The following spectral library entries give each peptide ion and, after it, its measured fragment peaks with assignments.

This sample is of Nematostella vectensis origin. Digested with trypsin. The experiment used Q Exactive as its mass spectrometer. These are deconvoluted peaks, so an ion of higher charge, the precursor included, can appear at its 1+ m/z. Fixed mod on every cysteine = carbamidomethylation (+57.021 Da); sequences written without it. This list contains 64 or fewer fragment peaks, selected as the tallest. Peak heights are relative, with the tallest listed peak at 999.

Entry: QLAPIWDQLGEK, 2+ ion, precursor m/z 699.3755
101.071|23 [a1], 120.081|35, 129.066|22
129.103|34 [y1-H2O], 130.086|27 [y1-NH3], 136.076|12
141.066|12, 141.102|34 [internal AP-CO], 147.113|55 [y1]
159.092|13 [Imm-W], 169.097|31 [internal AP], 169.133|19
183.150|258 [internal PI-CO], 196.145|167, 197.129|137
211.144|85 [internal PI], 214.155|250 [a2], 224.140|141 [b2-H2O]
225.123|65 [b2-NH3], 242.150|290 [b2], 250.155|11
268.166|11, 283.144|25, 295.176|146 [b3-H2O]
296.159|94 [b3-NH3], 313.187|337 [b3], 333.177|80 [y3]
393.212|33 [b4-NH3], 397.221|12 [internal PIW], 430.173|11 [internal WDQ]
446.262|42 [y4], 478.307|11, 505.312|22 [b5-H2O]
512.250|42 [internal PIWD], 542.332|12, 544.281|11
557.295|27 [y5-NH3], 574.319|71 [y5], 576.816|22
640.308|33 [internal PIWDQ], 689.347|121 [y6], 692.374|11 [b6-NH3]
753.389|21 [internal PIWDQL], 806.422|11 [b7-H2O], 824.432|11 [b7]
875.425|471 [y7], 939.459|26, 988.507|103 [y8]
1085.562|999 [y9], 1156.601|344 [y10], 1233.617|20 [b11-H2O]
1379.729|430
Chance of being right: 99%

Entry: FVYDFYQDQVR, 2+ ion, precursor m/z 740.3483
110.071|116, 120.081|999 [Imm-F], 129.102|339
131.118|58, 136.076|538 [Imm-Y], 141.102|73
143.118|165, 147.113|105, 159.092|70
171.113|163, 173.128|77, 175.119|300 [y1]
178.053|209, 183.113|60, 200.139|301 [internal QV-CO]
201.123|156, 205.097|73, 210.025|91
219.149|863 [a2], 228.134|218 [internal QV], 229.117|61
242.150|96, 244.093|52 [internal QD], 245.076|73
247.144|364 [b2], 263.102|94 [internal DF], 277.114|55
278.152|69, 279.097|115 [internal YD], 285.155|56
316.128|70, 327.202|64, 361.151|61
384.221|84, 402.246|189 [y3], 426.166|58 [internal YDF]
517.271|99 [y4], 518.186|57, 525.231|56 [b4]
529.272|58, 536.206|58, 643.827|53
645.333|238 [y5], 783.318|305, 804.449|95
808.392|388 [y6], 896.406|99, 897.415|153
933.471|72, 955.460|389 [y7], 959.493|57
995.474|81, 996.468|113, 1070.492|275 [y8]
1071.480|128, 1080.601|50, 1152.566|265
1195.625|53, 1233.551|698 [y9], 1250.622|132
1399.722|172, 1531.778|166, 1717.844|193
1978.963|312
Chance of being right: 99%

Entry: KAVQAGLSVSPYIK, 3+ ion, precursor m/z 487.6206
110.072|458, 120.081|223, 129.102|999 [y1-H2O]
130.087|142 [y1-NH3], 136.076|446 [Imm-Y], 143.118|143
147.113|235 [y1], 153.077|81, 157.097|113
157.133|73, 159.113|448, 173.129|173
175.119|229, 181.072|173, 185.092|70
187.108|223, 200.139|91 [b2], 201.123|141
207.112|80, 237.135|126, 240.134|77
249.160|85, 249.655|86 [b5++], 260.197|201 [y2]
261.123|147, 280.140|150, 283.140|77
311.171|74, 348.154|172 [internal SPY], 348.202|88
369.223|130 [b8-H2O++], 374.207|106 [internal PYI], 427.268|138 [b4]
444.246|83, 461.240|75 [internal SPYI], 466.788|160
474.232|105, 493.782|132, 518.239|107
520.314|484 [y4], 524.332|91, 538.297|186 [b6-NH3]
543.304|95, 555.325|518 [b6], 560.313|249
583.356|207, 604.312|152, 607.346|670 [y5]
639.357|198, 659.381|91, 660.344|108
668.409|189 [b7], 696.441|285, 706.413|256 [y6]
737.428|198 [b8-H2O], 747.410|84, 755.441|118 [b8]
776.415|407 [y7-NH3], 793.446|403 [y7], 795.510|148
796.403|79, 828.435|394, 1275.643|103
1362.676|198
Chance of being right: 99%

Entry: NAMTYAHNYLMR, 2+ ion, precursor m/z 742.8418
104.053|124 [Imm-M], 110.072|153 [Imm-H], 129.102|96
130.086|28, 136.076|484 [Imm-Y], 147.113|97
156.077|52, 158.093|169 [a2], 159.091|137
173.129|127, 175.119|105 [y1], 178.086|66
185.129|87, 186.087|198 [b2], 201.123|112
223.108|307, 233.093|193, 251.102|568
266.161|115, 269.106|55, 272.160|187
274.118|27, 284.172|260, 317.128|122 [b3]
327.144|30, 341.182|54, 346.176|559
364.188|193, 373.149|29, 391.162|26
392.161|31, 407.229|30, 415.211|218
435.223|100, 505.242|26, 525.231|32
530.238|51, 584.781|89 [y9++], 608.287|32
617.274|226, 629.233|32, 685.819|32 [y11++]
688.306|277, 696.349|84 [y5], 715.374|96
757.330|31, 775.339|811, 833.412|201 [y6]
904.454|137 [y7], 943.464|26, 944.409|26
961.420|215, 962.420|328, 1031.444|74
1048.452|999, 1067.508|164 [y8], 1101.505|59
1102.484|48, 1119.487|937, 1168.555|205 [y9]
1233.578|76, 1299.591|134 [y10], 1319.597|75
1466.659|85
Chance of being right: 99%

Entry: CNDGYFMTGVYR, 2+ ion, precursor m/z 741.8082
110.071|369, 120.081|939 [Imm-F], 129.102|344
130.065|139, 130.087|191, 133.043|424 [a1]
136.076|999 [Imm-Y], 143.118|240, 147.113|261
157.134|109, 159.092|337, 169.133|120
171.113|220, 175.119|273 [y1], 187.071|245
197.128|107, 205.097|150, 209.139|175
212.103|110, 230.059|166, 231.115|149
237.136|137, 242.150|175, 246.181|106
253.096|120, 259.108|303, 267.150|194
273.134|146, 275.080|234 [b2], 277.117|233
328.161|154, 334.142|175, 338.183|156 [y2]
388.150|127, 390.107|146 [b3], 395.202|113
396.223|142, 410.206|184, 424.217|112
441.247|143, 445.171|248, 463.182|123
494.272|188 [y4], 574.296|122, 582.259|113
595.320|361 [y5], 695.349|123, 726.358|455 [y6]
778.406|474, 821.427|369, 822.412|148
873.426|944 [y7], 878.373|515, 941.464|288
954.419|176, 1012.505|106, 1026.418|114
1036.495|264 [y8], 1041.457|395, 1053.420|107
1093.515|512 [y9], 1208.542|196 [y10], 1209.528|137
1213.494|106
Chance of being right: 99%